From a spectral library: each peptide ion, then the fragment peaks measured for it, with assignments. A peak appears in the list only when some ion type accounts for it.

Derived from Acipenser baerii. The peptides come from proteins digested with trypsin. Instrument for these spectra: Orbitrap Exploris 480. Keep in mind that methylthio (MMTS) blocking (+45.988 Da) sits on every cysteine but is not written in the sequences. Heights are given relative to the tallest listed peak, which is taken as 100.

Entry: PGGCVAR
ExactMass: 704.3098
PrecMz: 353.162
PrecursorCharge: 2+
ions:
  127.086: 6  # a2
  155.081: 7  # b2
  158.092: 2  # y1-NH3
  175.119: 7  # y1
  212.103: 2  # b3
  229.129: 3  # y2-NH3
  246.157: 2  # y2
  264.047: 2  # internal-GGC
  345.224: 2  # y3
  363.115: 1  # internal-GGCV
  494.223: 3  # y4
  551.243: 19  # y5
  591.239: 3  # y6-NH3
  608.263: 100  # y6
  705.318: 13  # prec
Chance of being right: 99%

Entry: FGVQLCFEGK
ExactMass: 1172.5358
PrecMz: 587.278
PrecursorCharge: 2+
ions:
  101.070: 22  # Q immonium
  120.080: 100  # F immonium
  177.103: 9  # a2
  187.108: 4  # y2-NH3
  205.097: 37  # b2
  228.134: 9  # internal-VQ
  242.150: 16  # internal-QL
  263.087: 3  # internal-LC
  269.076: 4  # internal-CF-CO
  297.072: 4  # internal-CF
  304.164: 7  # b3
  315.167: 13  # y3-H2O
  333.176: 11  # y3
  480.245: 13  # y4
  629.240: 36  # y5
  742.327: 42  # y6
  852.376: 12  # y7-H2O
  853.357: 30  # y7-NH3
  870.387: 18  # y7
  1026.483: 24  # y9
Chance of being right: 99%

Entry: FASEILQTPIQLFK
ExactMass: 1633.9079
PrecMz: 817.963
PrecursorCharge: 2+
ions:
  120.081: 75  # F immonium
  191.117: 28  # a2
  219.112: 42  # b2
  294.182: 16  # y2
  339.202: 32  # internal-PIQ
  417.178: 26  # b4-H2O
  435.189: 39  # b4
  452.289: 13  # internal-PIQL
  535.326: 24  # y4
  745.463: 100  # y6
  846.513: 75  # y7
  957.546: 42  # y8-NH3
  974.570: 47  # y8
  1087.650: 94  # y9
Chance of being right: 99%